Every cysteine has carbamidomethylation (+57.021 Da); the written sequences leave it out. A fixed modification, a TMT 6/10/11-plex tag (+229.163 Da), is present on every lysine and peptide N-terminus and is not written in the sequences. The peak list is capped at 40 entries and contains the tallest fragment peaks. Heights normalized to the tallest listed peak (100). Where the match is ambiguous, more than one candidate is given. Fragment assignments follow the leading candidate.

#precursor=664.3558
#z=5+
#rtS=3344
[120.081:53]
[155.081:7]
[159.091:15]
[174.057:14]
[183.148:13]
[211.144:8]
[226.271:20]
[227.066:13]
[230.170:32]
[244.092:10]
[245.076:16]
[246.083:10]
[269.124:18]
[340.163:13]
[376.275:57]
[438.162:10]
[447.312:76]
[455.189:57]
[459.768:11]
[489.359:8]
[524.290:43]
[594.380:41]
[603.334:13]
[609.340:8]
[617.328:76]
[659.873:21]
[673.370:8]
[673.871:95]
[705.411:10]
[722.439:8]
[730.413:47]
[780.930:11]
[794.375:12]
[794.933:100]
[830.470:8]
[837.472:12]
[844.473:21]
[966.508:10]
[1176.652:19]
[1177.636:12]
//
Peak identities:
376.28: y1
447.31: y2
594.38: y3
722.44: y4
837.47: y5
966.51: y6
1176.65: y8
459.77: b4(2+)
524.29: b5(2+)
617.33: b6(2+)
673.87: b7(2+)
730.41: b8(2+)
794.93: b9(2+)
844.47: b10(2+)
705.41: y4-NH3
155.08: internal-PG
183.15: internal-PL-CO
211.14: internal-PL
227.07: internal-ED-H2O
244.09: internal-DQ
245.08: internal-ED
269.12: internal-PGN
340.16: internal-PGNA
455.19: internal-PGNAD
120.08: imm F
159.09: imm W
230.17: whole tag
Candidates:
* DDTKEWLIEVPGNADPLEDQFAK 99%
Modifications: only the fixed ones | Monoisotopic mass: 3316.7436 Da | Share of listed intensity explained: 85% | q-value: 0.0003 | Source protein: Ribosome biogenesis regulatory protein homolog (RRS1, Q15050) | Protein positions: 151-173 | Residues the ladder does not order: D1-K4, P11-D15, P16-L17

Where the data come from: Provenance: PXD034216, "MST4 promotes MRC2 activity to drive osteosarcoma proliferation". The material is from Homo sapiens. Sample conditions: strain: SaOS-2; material: osteosarcoma cells; tmt mix: MST4 overexpression and empty vector control, three replicates each. Proteins were digested with trypsin. Setup: Orbitrap Fusion, HCD.